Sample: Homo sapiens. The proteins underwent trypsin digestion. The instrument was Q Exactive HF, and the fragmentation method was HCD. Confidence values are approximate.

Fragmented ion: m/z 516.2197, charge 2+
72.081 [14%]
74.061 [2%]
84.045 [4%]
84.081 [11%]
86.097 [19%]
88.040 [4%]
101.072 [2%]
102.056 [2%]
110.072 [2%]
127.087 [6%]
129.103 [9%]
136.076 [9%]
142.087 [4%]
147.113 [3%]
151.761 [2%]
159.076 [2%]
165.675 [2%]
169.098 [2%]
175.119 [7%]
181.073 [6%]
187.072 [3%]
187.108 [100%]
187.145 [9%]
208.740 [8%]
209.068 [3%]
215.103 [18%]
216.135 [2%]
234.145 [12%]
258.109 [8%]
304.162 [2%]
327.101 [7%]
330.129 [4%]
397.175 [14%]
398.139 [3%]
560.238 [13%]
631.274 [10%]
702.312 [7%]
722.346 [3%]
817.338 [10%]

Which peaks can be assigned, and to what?
mz,ion
147.113,y1
234.145,y2
397.175,y3
560.238,y4
631.274,y5
702.312,y6
817.338,y7
215.103,b2
330.129,b3
129.103,y1-H2O
216.135,y2-H2O
88.040,a1
187.108,a2
159.076,int(DA-CO)
187.072,int(DA)
258.109,int(DAA)
327.101,int(YM[Dioxidation])
398.139,int(AYM[Dioxidation])
72.081,immonium V
84.081,immonium K-NH3
136.076,immonium Y

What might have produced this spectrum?
DVDAAYM[Dioxidation]SK
Reliability: probable, 90%